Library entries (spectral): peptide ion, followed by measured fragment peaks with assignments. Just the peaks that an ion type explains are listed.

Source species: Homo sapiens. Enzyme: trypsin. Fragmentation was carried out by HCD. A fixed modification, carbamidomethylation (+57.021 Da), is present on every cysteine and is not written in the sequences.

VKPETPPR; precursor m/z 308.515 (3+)
175.119 637 y1
185.116 248 y3++
199.108 185 TP internal
226.155 107 KP internal
227.103 234 PE internal
272.172 830 y2
310.142 98 PET-H2O internal
328.151 116 PET internal
348.687 72 y6++
351.213 82 y3-H2O
352.200 76 y3-NH3
355.197 79 KPE internal
369.225 999 y3
403.730 94 y7-H2O++
404.225 91 y7-NH3++
412.735 200 y7++
470.273 155 y4
581.305 77 y5-H2O
599.317 76 y5
696.369 150 y6
Estimated probability: 0.99

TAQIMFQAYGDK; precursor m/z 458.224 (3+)
74.061 80 y1++
84.045 325 imm Q-NH3
84.081 49 imm K-NH3
86.097 503 imm L/I
101.071 446 imm Q
104.053 349 imm M
120.081 999 imm F
129.102 95 y1-H2O
130.086 65 y1-NH3
136.076 221 imm Y
145.097 133 a2
147.113 122 y1
173.092 85 b2
200.103 40 AQ internal
207.112 48 AY-CO internal
214.155 30 QI-CO internal
235.108 30 AY internal
242.150 32 QI internal
262.140 33 y2
276.134 64 FQ internal
301.151 195 b3
319.162 115 y3
414.235 113 b4
482.226 92 y4
545.275 41 b5
553.261 99 y5
Estimated probability: 0.99

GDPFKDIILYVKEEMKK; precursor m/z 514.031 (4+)
145.061 324 a2
147.113 387 y1
173.056 435 b2
217.133 437 PF-CO internal
245.128 189 PF internal
249.159 370 LY-CO internal
277.154 235 LY internal
396.717 171 y6++
406.247 143 y3
446.252 302 y7++
488.249 319 DPFK internal
527.783 798 y8++
584.325 999 y9++
601.333 366 PFKDI internal
627.688 344 y15+++
640.867 180 y10++
646.321 233 y5-H2O
660.296 243 b6
664.333 429 y5
714.418 300 PFKDII internal
745.387 222 a7
754.920 170 y12++
773.381 635 b7
792.426 655 y6
818.969 196 y13++
819.470 242 y13++ isotope
886.466 179 b8
891.494 424 y7
1054.558 269 y8
Estimated probability: 0.99